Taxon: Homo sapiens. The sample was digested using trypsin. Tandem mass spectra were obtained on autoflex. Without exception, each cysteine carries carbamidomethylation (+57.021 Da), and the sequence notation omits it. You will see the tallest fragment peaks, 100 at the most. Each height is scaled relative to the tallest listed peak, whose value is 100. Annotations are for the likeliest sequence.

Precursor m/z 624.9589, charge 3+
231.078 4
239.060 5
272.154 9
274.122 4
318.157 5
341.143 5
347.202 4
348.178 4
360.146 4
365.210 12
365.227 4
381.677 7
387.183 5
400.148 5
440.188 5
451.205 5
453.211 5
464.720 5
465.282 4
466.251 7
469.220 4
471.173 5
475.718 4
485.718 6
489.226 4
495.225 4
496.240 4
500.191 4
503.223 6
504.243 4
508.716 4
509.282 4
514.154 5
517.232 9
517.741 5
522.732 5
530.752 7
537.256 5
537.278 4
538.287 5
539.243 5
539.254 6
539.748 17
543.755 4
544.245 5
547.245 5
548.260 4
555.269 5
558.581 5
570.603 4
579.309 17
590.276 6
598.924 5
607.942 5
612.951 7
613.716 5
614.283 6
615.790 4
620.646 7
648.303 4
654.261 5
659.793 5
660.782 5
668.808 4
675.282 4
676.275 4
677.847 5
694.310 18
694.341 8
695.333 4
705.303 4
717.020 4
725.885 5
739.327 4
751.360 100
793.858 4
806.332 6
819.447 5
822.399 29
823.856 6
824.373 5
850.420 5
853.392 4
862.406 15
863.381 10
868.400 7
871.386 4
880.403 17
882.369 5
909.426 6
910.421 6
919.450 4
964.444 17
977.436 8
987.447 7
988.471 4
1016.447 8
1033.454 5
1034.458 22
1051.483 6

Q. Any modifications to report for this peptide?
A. Yes, it bears deamidation on N13.

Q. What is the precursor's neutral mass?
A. The neutral mass is 1871.855 Da, from (m/z − 1.00728) × 3.

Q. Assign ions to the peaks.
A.
mz,ion
509.282,a5
517.232,b10-H2O 2+
517.741,b10-NH3 2+
537.278,b5
547.245,y11-NH3 2+
579.309,y5
590.276,b12 2+
659.793,y13-H2O 2+
668.808,y13 2+
694.341,y6
705.303,b14 2+
751.360,y7
822.399,y8
850.420,b8
871.386,y17-H2O 2+
880.403,y17 2+
909.426,y9
964.444,b9
1033.454,b10-H2O
1034.458,b10-NH3
1051.483,b10

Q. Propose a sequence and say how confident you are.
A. LGTQHPESNSAGN(deam)DVFAK
P(correct): 98%
Not ruled out: n/a

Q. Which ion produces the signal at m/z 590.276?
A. At m/z 590.276 the ion is b12 2+, which denotes the first 12 residues (LGTQHPESNSAG), charge 2+.

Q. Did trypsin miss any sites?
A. Missed sites: 0.

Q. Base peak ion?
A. Ion y7 is the peak at m/z 751.360: the last 7 residues (GNDVFAK), charge 1+.

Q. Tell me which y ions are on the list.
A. y5, y6, y7, y8, y9, y13 and y17.